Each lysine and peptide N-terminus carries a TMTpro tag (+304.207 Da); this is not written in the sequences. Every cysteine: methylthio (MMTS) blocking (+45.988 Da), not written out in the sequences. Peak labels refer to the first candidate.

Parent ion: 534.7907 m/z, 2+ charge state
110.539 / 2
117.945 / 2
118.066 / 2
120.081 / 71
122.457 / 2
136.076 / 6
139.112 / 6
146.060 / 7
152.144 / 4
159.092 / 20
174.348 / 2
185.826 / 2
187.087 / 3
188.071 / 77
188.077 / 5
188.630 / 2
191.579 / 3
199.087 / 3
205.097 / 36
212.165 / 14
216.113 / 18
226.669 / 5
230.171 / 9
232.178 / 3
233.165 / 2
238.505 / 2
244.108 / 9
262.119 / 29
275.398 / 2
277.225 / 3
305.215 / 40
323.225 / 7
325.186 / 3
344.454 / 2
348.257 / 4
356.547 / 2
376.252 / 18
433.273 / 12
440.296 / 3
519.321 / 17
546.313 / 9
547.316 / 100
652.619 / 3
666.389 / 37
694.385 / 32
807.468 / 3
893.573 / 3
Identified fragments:
547.316	b3
120.081	F immonium
305.215	cleaved tag
666.389	a4
205.097	y1
694.385	b4
262.119	y2
159.092	W immonium
376.252	b1
519.321	a3
433.273	b2
244.108	y2-18
348.257	a1
187.087	y1-18
807.468	b5
Peptide matches:
* AGNFIGW - 99%
Formula: C45[13C]7H74N10[15N]2O12
Matched intensity: 66%
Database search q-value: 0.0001
Protein match: Staphylococcal nuclease domain-containing protein 1 (SND1, Q7KZF4)
Location: 604-610
Organism: Homo sapiens
Precursor neutral mass: 1067.567 Da
Termini: one end was not made by the enzyme
Order not fixed by the main ion series: none

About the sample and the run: Taxon: Homo sapiens. Recorded for this sample: strain: LNCaP; material: nuclear lysate. Digested with trypsin. Fragmentation by HCD; spectra measured on Orbitrap Exploris 480.